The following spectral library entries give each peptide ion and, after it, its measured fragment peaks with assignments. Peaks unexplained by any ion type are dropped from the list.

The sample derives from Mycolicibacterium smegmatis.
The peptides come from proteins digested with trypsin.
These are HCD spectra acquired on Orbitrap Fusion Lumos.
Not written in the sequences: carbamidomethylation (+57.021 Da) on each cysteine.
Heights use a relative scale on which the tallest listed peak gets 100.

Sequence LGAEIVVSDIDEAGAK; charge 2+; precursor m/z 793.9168
147.112 13 y1
171.112 24 b2
201.122 13 y2-NH3
215.138 15 int. EI-CO
242.149 29 b3
243.133 17 int. EI
258.108 21 int. GAE
275.171 10 y3
343.196 25 a4
346.207 17 y4
353.181 11 b4-H2O
371.191 80 b4
456.281 14 a5
475.249 14 y5
484.274 27 b5
555.347 15 a6
583.344 17 b6
703.360 18 y7
818.384 20 y8
905.417 90 y9
1004.485 100 y10
1103.553 93 y11
1216.634 21 y12
Probability correct: 99%